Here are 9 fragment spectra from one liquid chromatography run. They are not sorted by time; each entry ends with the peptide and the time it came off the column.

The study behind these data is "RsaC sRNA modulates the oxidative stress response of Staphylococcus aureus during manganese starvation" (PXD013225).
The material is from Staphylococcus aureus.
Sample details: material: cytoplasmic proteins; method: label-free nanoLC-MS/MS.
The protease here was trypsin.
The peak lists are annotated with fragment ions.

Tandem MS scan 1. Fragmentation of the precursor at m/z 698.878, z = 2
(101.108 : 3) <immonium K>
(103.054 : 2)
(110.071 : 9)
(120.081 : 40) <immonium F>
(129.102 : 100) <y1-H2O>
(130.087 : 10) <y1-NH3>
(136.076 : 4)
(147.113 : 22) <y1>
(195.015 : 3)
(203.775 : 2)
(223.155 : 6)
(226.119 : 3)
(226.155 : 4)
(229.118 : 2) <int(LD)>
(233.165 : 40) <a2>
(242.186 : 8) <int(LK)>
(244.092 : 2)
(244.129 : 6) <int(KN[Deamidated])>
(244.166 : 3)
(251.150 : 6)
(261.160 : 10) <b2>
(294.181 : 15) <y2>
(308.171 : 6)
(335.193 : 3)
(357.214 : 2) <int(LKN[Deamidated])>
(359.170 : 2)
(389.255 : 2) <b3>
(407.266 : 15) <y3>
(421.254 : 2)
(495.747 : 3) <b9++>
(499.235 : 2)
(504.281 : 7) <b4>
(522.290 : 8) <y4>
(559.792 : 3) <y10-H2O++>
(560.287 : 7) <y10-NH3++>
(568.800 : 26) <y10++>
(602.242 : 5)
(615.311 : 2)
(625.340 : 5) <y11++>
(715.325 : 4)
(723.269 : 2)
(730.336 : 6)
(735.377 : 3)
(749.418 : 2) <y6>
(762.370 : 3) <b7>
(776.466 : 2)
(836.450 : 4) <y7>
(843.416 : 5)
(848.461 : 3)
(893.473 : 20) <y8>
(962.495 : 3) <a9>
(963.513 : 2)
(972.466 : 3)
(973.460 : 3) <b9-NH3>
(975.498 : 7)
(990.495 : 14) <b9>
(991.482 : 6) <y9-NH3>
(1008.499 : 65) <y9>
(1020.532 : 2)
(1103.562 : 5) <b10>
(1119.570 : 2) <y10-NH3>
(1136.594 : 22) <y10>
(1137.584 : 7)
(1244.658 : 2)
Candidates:
#1 FLKN[Deamidated]GSNLDLFK - almost certain, 99%
RT (min): 124.4

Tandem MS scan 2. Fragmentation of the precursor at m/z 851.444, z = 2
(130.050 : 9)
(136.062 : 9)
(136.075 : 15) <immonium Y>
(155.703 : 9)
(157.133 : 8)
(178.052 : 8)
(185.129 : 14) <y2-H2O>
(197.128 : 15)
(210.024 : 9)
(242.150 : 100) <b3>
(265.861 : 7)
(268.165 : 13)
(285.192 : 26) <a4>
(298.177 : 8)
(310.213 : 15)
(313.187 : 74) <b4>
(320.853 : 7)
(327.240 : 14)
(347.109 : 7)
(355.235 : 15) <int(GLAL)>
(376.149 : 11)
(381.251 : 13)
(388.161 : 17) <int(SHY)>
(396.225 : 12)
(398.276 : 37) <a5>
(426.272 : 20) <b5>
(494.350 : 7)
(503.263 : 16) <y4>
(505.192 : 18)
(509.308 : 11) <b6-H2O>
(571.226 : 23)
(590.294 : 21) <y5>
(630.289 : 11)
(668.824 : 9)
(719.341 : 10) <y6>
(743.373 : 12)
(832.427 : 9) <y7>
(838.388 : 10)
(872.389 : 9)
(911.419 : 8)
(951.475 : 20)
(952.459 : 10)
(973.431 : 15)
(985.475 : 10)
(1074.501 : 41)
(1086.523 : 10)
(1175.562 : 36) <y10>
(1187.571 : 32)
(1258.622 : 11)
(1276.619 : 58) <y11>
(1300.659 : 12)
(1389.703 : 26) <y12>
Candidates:
#1 AGLALTTNQLESHYLA - almost certain, 99%
RT (min): 123.9

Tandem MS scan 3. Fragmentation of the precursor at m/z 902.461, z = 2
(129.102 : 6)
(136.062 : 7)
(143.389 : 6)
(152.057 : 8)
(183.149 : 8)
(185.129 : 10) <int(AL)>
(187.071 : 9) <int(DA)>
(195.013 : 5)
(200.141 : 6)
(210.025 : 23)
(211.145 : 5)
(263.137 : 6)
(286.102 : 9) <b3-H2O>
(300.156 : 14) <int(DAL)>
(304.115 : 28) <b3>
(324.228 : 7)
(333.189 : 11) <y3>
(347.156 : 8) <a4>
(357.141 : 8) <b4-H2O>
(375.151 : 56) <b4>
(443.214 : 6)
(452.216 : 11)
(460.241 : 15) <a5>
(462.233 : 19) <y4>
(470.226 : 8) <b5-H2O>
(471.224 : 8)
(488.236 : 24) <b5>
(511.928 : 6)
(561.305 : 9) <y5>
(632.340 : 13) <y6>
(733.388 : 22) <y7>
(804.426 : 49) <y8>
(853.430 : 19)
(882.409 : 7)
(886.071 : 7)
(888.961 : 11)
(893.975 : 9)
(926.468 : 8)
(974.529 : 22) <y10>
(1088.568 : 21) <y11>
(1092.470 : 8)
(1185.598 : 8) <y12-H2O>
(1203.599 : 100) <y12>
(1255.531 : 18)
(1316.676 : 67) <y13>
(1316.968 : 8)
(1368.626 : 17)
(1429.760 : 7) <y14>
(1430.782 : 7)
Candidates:
#1 STDALLN[Deamidated]NAVATAVETGR - highly likely, 95%
RT (min): 119.1

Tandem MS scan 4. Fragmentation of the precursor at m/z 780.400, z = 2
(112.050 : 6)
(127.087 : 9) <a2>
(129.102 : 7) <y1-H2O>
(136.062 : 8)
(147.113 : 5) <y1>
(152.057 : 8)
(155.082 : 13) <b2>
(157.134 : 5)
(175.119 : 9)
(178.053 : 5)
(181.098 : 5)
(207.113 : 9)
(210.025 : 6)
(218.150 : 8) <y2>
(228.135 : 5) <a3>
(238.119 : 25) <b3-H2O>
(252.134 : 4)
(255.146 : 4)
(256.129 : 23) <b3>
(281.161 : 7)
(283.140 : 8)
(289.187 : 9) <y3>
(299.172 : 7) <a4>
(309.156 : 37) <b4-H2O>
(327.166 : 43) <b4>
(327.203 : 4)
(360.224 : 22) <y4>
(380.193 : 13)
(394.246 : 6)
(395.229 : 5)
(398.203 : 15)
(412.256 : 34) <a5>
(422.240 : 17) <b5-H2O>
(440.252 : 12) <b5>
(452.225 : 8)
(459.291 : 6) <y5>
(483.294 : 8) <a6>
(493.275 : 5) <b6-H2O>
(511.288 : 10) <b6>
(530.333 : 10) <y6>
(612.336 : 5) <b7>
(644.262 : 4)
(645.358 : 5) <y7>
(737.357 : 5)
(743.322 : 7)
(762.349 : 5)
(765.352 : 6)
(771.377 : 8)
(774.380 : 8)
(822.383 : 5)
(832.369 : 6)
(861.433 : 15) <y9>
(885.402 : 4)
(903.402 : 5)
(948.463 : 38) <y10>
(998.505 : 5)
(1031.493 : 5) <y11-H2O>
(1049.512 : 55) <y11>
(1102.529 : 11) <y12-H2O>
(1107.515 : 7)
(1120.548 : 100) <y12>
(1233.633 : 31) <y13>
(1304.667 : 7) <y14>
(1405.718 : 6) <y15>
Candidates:
#1 GPTAIATSSEDAVAAAK - almost certain, 99%
RT (min): 80.6

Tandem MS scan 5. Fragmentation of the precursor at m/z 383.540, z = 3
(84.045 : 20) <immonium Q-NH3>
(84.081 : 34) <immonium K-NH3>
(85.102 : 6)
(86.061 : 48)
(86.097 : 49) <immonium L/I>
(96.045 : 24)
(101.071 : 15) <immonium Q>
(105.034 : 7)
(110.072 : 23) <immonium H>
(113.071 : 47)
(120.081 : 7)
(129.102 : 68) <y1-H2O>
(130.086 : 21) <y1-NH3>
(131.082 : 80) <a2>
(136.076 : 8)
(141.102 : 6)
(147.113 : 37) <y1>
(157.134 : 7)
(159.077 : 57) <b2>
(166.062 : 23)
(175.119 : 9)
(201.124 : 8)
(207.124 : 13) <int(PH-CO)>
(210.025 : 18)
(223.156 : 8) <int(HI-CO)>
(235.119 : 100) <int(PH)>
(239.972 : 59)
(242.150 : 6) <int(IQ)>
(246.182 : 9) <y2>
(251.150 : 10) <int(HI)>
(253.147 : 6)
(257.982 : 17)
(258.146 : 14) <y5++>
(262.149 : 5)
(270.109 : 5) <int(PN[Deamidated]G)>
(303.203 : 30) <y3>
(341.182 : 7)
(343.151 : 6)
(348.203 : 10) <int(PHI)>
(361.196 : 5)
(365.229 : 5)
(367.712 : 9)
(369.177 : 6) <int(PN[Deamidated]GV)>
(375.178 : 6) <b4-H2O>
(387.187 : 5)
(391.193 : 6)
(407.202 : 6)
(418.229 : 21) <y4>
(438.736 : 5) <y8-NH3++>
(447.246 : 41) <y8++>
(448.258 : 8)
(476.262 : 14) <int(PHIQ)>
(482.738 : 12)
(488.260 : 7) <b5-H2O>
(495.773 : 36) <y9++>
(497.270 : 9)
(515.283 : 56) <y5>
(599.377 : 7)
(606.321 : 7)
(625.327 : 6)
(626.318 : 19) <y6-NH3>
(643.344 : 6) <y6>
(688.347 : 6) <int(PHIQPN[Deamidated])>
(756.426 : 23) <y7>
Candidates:
#1 GTPHIQPN[Deamidated]GVK - almost certain, 99%
RT (min): 46.8

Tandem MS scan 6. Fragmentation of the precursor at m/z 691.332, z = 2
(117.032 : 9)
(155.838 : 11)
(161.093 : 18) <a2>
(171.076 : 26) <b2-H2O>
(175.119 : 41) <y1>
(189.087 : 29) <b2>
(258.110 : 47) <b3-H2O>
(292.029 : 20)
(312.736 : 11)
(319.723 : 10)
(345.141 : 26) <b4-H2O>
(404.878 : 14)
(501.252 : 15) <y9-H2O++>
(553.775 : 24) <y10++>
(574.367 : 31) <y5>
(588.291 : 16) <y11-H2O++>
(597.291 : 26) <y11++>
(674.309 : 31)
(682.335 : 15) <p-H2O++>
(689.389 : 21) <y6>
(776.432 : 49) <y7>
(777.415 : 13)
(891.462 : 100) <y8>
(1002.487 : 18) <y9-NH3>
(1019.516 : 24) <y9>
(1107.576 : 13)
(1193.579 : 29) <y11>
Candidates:
#1 STSSQN[Deamidated]SDGTIKR - almost certain, 98%
RT (min): 21.7

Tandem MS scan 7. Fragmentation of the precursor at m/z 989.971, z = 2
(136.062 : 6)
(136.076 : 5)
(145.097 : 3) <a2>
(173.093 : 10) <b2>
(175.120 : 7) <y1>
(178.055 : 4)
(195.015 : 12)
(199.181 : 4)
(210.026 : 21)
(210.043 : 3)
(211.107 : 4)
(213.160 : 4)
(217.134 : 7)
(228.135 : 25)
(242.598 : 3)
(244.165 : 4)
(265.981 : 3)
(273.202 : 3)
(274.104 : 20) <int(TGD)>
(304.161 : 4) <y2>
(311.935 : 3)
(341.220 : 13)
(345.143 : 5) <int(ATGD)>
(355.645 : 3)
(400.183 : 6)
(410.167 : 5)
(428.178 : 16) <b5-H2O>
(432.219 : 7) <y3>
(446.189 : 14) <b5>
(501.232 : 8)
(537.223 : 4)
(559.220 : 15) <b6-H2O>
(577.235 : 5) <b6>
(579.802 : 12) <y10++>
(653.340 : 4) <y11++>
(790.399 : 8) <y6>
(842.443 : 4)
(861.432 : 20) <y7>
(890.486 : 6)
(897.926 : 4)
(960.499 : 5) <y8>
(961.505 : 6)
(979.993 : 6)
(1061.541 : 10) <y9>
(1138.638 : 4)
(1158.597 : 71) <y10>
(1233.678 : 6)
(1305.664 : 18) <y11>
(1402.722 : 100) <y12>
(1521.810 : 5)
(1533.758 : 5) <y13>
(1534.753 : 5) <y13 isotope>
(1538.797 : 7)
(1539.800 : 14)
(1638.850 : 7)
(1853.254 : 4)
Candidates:
#1 TATGDMPFPTVANMLQER - almost certain, 99%
RT (min): 134.4

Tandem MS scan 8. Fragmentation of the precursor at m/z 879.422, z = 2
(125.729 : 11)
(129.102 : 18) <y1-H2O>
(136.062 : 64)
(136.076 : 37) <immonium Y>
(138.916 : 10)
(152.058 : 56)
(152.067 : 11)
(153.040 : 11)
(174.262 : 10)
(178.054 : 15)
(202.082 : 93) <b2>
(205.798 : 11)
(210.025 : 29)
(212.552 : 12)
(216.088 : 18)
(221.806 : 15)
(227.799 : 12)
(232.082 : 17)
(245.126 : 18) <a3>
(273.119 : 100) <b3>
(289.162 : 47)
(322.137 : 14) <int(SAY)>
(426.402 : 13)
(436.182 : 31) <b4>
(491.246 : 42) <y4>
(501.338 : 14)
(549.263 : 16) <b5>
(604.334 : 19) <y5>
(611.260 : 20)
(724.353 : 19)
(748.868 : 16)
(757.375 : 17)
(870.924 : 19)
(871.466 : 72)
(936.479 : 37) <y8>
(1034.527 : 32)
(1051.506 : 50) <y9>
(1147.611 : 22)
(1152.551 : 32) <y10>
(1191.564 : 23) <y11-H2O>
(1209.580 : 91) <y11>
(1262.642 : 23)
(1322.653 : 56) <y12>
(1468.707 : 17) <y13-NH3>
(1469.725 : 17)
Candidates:
#1 NSAYLGTN[Deamidated]GFQINETK - almost certain, 99%
RT (min): 102.2

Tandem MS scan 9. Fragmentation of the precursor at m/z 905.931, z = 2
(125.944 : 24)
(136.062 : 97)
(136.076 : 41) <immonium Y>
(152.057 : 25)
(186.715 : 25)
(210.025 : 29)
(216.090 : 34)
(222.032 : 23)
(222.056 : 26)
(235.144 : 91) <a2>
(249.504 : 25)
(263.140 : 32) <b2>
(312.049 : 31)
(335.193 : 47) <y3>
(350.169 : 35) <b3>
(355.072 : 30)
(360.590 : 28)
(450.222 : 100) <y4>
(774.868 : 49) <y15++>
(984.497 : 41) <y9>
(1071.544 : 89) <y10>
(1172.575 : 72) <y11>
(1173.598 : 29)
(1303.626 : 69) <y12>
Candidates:
#1 VYSGTMTSGSYVKN[Deamidated]STK - almost certain, 98%
RT (min): 63.2